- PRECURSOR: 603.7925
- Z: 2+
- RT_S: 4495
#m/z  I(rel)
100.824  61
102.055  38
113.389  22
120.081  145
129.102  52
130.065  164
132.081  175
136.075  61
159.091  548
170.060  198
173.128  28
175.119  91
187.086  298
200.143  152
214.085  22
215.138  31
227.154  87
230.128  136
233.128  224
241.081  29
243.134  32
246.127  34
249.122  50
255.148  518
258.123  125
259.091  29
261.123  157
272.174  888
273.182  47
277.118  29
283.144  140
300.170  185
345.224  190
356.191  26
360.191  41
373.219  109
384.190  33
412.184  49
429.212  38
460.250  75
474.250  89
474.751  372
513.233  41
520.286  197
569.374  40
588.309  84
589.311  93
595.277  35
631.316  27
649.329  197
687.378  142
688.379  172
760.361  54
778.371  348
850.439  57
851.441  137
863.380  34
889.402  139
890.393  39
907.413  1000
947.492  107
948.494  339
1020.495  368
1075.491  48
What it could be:
  WLEEEFTPR, 0.99
Elemental formula: C56H79N13O17
Mass error: -1.0 ppm
Intensity explained: 55%
Cleavages seen: 8 of 8
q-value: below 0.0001
Assigned peaks: 907.41 [y7], 272.17 [y2], 159.09 [imm. W], 255.15 [y2-NH3], 1020.50 [y8], 778.37 [y6], 520.29 [y4], 649.33 [y5], 300.17 [b2], 120.08 [imm. F], 889.40 [y7-H2O], 373.22 [y3], 175.12 [y1], 760.36 [y6-H2O], 249.12 [internal FT], 890.39 [y7-NH3], 102.06 [imm. E], 429.21 [b3], 595.28 [prec-NH3++], 243.13 [internal LE], 215.14 [internal LE-CO], 277.12 [internal EF], 259.09 [internal EE], 241.08 [internal EE-H2O], 631.32 [y5-H2O], 356.19 [y3-NH3]

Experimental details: The sample is from Marchantia polymorpha. Recorded for this sample: run type: fraction series; material: thallus with rhizoids; pooled conditions: Tak-1, Tak-2, Mpfer-1, Mpmri-1; extract: strong cation exchange fractionation; fraction: SCX fraction 8. Enzyme: trypsin. Tandem mass spectra were obtained on Q Exactive Plus by means of HCD fragmentation.